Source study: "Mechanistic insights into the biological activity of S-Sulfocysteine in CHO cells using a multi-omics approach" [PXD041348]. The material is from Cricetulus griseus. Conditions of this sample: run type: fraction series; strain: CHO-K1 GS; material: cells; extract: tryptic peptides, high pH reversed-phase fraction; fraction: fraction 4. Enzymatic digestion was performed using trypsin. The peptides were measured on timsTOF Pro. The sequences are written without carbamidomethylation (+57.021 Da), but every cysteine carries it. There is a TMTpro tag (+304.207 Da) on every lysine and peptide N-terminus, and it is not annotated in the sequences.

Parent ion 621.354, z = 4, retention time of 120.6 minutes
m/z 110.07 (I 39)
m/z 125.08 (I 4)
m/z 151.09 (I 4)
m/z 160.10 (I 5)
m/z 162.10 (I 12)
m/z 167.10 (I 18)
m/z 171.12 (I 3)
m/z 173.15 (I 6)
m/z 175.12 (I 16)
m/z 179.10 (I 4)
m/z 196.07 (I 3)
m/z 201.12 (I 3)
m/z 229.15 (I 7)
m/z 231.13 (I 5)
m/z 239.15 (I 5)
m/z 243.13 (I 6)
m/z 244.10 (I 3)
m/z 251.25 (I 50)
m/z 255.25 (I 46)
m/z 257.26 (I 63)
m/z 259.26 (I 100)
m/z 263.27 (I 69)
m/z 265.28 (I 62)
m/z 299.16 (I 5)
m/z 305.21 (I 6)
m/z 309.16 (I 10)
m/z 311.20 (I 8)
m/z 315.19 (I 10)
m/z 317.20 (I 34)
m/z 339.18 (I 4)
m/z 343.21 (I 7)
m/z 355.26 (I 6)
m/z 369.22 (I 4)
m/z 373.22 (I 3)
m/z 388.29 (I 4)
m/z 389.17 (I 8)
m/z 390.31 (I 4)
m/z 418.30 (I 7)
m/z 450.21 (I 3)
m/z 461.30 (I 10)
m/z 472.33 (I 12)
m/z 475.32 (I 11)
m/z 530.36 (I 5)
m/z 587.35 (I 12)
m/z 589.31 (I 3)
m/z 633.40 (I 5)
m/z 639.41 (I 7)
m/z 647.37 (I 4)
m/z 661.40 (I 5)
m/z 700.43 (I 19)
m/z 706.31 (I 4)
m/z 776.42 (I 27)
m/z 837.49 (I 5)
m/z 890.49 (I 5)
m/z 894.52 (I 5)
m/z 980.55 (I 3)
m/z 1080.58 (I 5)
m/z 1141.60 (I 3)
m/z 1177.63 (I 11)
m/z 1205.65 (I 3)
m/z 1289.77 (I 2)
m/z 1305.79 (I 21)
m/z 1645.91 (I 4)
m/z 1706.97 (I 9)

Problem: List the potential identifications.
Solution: LGWDPKPGEGHLDALLR [near certain]

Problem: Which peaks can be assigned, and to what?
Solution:
110.07: immonium H
175.12: y(1)
305.21: tag ion
390.31: a(1)
418.30: b(1)
472.33: y(4)
475.32: b(2)
587.35: y(5)
589.31: y(11) 2+
633.40: a(3)
661.40: b(3)
700.43: y(6)
776.42: b(4)
837.49: y(7)
894.52: y(8)
1080.58: y(10)
1177.63: y(11)
1305.79: b(6)
1645.91: b(10)
1706.97: y(13)

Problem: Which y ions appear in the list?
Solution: y1, y4, y5, y6, y7, y8, y10, y11 and y13.

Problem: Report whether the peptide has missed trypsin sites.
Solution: Missed sites: 0.

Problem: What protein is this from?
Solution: Importin subunit beta-1 (I79_005692, G3H5V0), residues 539 to 555; the same sequence is also encoded elsewhere (other genes: 2).

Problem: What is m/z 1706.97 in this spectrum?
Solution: The signal at m/z 1706.97 is annotated y(13): the last 13 residues (PKPGEGHLDALLR), charge 1+.